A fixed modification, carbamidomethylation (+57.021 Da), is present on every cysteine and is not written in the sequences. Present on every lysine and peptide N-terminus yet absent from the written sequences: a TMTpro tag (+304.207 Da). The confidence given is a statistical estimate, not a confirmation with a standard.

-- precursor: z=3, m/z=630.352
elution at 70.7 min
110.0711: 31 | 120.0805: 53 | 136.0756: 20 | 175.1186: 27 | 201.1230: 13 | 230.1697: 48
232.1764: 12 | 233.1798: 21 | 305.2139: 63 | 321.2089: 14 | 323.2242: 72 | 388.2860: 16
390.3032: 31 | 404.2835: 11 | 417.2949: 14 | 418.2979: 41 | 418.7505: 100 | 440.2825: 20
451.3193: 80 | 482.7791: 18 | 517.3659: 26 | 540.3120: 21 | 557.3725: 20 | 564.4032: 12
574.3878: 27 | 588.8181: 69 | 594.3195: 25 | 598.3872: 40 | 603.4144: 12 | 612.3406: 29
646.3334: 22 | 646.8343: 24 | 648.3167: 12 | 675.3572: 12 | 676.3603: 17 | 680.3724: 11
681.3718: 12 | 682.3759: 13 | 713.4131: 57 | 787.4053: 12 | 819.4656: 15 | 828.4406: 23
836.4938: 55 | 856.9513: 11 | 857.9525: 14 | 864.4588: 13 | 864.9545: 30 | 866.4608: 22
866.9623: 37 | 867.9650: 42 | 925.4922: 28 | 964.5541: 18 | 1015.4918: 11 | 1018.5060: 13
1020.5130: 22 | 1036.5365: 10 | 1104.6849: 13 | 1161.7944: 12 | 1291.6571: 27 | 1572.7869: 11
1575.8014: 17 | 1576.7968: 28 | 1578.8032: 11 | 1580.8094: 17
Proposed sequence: LRFDQPDDFK
Match confidence: secure, 99%
Matched intensity: 47%
Source protein: Basement membrane-specific heparan sulfate proteoglycan core protein (HSPG2, P98160)
Species: Homo sapiens
Neutral mass: 1888.034 Da
Order taken from the database: R2-D4
Peak labels:
y1	451.3193
y2	598.3872
y3	713.4131
y4	828.4406
y5	925.4922
b1	418.2979
b4	836.4938
b4++	418.7505
b5	964.5541
b5++	482.7791
b7++	588.8181
b8	1291.6571
b8++	646.3334
b2-NH3	557.3725
b4-NH3	819.4656
a1	390.3032
imm F	120.0805
cleaved tag	305.2139
b8++ isotope	646.8343

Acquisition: Species of origin: Homo sapiens. Digestion enzyme: trypsin. Acquired on Orbitrap Exploris 480 with HCD.